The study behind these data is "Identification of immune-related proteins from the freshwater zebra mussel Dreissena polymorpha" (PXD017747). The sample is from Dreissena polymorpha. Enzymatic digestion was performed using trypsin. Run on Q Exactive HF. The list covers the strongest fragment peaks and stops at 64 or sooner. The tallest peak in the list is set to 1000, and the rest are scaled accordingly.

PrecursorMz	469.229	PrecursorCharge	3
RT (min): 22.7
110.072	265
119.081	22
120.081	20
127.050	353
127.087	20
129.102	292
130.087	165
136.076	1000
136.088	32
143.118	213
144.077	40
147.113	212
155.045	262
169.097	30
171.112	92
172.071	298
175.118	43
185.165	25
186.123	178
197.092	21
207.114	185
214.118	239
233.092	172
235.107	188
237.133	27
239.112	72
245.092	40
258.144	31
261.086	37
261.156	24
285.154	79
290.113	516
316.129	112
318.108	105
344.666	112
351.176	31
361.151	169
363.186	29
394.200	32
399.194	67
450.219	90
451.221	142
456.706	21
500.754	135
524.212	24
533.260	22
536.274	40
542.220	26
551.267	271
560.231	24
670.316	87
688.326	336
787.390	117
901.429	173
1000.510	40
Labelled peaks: imm. H at 110.07 | y_1-H2O at 129.10 | y_1-NH3 at 130.09 | imm. Y at 136.08 | int. AV-CO at 143.12 | a_2 at 144.08 | y_1 at 147.11 | b_2-NH3 at 155.05 | int. AV at 171.11 | b_2 at 172.07 | int. VN-CO at 186.12 | int. YA-CO at 207.11 | int. VN at 214.12 | int. YA at 235.11 | int. VH at 237.13 | int. HT at 239.11 | y_2-H2O at 258.14 | int. AVN at 285.15 | b_3-NH3 at 318.11 | y_6++ at 344.67 | int. NVH at 351.18 | y_3 at 363.19 | y_7++ at 394.20 | y_4 at 450.22 | y_8++ at 451.22 | y_9++ at 500.75 | y_5-H2O at 533.26 | y_10++ at 536.27 | y_5 at 551.27 | y_6-H2O at 670.32 | y_6 at 688.33 | y_7 at 787.39 | y_8 at 901.43 | y_9 at 1000.51
Best hit: GNYAVNVHTSSEK
How sure: 99%
Modifications: none | Intensity explained: 76% | Bonds covered: 10 of 12 | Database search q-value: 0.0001 | From protein: Filamin-A (DPMN_032751, A0A9D4RKE0) | Position in protein: 224-236 | Neutral mass: 1404.665 Da